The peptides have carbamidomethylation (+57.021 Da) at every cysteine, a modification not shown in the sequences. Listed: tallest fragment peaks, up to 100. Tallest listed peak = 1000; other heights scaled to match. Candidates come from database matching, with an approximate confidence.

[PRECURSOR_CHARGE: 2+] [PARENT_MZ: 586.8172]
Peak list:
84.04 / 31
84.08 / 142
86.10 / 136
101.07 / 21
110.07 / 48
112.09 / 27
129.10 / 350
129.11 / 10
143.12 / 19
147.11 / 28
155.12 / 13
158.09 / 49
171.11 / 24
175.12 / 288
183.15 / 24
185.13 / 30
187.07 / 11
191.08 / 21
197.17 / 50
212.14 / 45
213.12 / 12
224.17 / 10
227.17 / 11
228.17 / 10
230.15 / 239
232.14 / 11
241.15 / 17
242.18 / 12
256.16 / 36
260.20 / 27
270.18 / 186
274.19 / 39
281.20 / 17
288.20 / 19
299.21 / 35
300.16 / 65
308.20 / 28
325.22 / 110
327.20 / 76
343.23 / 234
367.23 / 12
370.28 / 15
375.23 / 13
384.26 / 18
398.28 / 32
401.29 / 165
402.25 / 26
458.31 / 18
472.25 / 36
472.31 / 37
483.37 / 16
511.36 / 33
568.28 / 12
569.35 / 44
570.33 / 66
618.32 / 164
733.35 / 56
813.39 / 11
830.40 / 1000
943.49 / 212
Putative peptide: TKLPDSEVAGR
Probability correct: 0.99
Modifications: none | Molecular formula: C49H85N15O18 | Precursor error: +0.1 ppm | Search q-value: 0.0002 | Source protein: Phosphate acetyltransferase (pta, A0ABY3YY03) | Position in protein: 614-624 | Observed mass: 1171.620 Da
Ion assignments:
830.40,y8
175.12,y1
230.15,b2
343.23,b3
943.49,y9
618.32,y6
84.08,immonium K-NH3
86.10,immonium L/I
325.22,b3-H2O
300.16,internal EVA
733.35,y7
158.09,y1-NH3
212.14,b2-H2O
472.25,y9^2
84.04,immonium E-H2O
112.09,immonium R-NH3
402.25,y4
171.11,internal VA
143.12,internal VA-CO
213.12,b2-NH3
242.18,internal KL
232.14,y2
129.11,immonium R

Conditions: Source species: Streptomyces rimosus subsp. rimosus. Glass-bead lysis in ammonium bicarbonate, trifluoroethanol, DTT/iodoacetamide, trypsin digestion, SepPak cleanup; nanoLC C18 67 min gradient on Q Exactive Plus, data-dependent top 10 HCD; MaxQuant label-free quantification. Conditions of this sample: material: cells. Digestion of the proteins employed trypsin. Fragments with a clear isotope pattern were recalculated as singly charged ions.